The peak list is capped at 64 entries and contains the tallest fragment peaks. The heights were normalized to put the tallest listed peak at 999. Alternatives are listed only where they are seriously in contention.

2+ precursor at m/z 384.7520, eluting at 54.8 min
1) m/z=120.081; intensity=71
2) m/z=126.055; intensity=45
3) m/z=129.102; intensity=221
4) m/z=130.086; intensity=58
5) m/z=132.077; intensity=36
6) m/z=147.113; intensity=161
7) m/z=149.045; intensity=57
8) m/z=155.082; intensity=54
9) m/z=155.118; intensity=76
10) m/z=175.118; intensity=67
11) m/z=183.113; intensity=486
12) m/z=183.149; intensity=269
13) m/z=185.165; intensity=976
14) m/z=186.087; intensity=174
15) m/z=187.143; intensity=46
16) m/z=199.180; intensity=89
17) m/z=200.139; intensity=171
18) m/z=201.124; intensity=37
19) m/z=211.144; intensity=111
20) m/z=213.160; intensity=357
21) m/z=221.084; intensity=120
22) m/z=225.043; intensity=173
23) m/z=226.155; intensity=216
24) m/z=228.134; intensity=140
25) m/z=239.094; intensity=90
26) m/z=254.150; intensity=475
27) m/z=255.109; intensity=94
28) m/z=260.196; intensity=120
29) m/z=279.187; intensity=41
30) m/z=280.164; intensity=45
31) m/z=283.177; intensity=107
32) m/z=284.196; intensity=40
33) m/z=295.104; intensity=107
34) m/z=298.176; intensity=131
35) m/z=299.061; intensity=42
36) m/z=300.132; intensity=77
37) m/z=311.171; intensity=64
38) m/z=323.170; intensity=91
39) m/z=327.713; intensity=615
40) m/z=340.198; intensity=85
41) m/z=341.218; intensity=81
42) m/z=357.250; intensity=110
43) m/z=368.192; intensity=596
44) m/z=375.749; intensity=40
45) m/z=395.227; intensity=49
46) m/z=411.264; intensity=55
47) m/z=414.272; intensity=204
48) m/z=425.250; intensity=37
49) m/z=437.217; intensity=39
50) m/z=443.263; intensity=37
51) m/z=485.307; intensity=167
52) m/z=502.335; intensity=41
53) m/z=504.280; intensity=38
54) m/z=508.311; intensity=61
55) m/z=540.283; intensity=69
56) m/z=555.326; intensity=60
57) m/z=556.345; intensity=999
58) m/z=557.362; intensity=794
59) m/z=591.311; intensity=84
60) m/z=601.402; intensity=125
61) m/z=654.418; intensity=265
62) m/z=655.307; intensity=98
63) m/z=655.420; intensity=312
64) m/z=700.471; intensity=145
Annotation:
* 185.17 = a2
* 213.16 = b2
* 260.20 = y2
* 283.18 = int(GPK)
* 284.20 = b3
* 357.25 = y3
* 375.75 = prec-H2O^2+
* 414.27 = y4
* 485.31 = y5
* 556.35 = y6
* 655.42 = y7
Proposed sequence: LVAAGPKL
Confidence in the match: 99%
Modified residues: none
Calculated monoisotopic mass: 767.4905 Da
Intensity explained: 31%
Cleavages seen: 6 of 7
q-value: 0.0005
Stretches of unproven order: K7-L8
Looks chimeric with: ILNIVVVQKK (3+, m/z 385.26): y1 147.11, b3 341.22, y4 502.34, y5 601.40, y6 700.47

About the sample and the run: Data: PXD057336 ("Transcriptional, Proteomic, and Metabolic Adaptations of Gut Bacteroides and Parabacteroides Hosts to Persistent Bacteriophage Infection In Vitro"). The peptides come from proteins digested with trypsin. Measured on Orbitrap Exploris 480 (HCD).